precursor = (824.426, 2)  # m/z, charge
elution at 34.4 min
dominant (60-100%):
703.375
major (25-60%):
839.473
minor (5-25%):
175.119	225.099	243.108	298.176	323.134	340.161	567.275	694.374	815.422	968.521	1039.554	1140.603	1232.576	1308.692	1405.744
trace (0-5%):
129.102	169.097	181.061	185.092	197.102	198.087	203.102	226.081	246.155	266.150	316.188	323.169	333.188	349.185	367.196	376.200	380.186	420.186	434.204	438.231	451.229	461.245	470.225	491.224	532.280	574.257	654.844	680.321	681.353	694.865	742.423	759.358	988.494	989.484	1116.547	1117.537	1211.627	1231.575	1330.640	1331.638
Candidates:
- QNPPATAEPPLAQASR (confidence 0.99)
PTMs: none; Elemental formula: C70H114N22O24; Calculated monoisotopic mass: 1646.8376 Da; Matched intensity: 81%; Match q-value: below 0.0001; Source protein: Aminopeptidase (MXAN_7158, Q1CWF2); Residues: 23-38; Organism: Myxococcus xanthus; Precursor neutral mass: 1646.837 Da; Order taken from the database: Q1-N2, P10-L11, A14-S15
Explained peaks:
internal PA: 169.097
y1: 175.119
b2-H2O: 225.099
b2-NH3: 226.081
b2: 243.108
internal PPA: 266.150
b3-NH3: 323.134
y3: 333.188
b3: 340.161
internal PPAT: 367.196
b4-NH3: 420.186
internal PPATA: 438.231
y4: 461.245
internal PATAE: 470.225
b5-NH3: 491.224
y5: 532.280
internal PPATAE: 567.275
y13²⁺: 654.844
y14-H2O²⁺: 694.374
y14-NH3²⁺: 694.865
y14²⁺: 703.375
y7: 742.423
precursor-H2O²⁺: 815.422
y8: 839.473
y9: 968.521
y10: 1039.554
y11: 1140.603
y12: 1211.627
y13: 1308.692
y14: 1405.744

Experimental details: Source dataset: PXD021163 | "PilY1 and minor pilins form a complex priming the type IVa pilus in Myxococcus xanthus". Sample organism: Myxococcus xanthus DK 1622. The sample: strain: DK1622 derivative. The protease here was trypsin. Instrument | Q Exactive.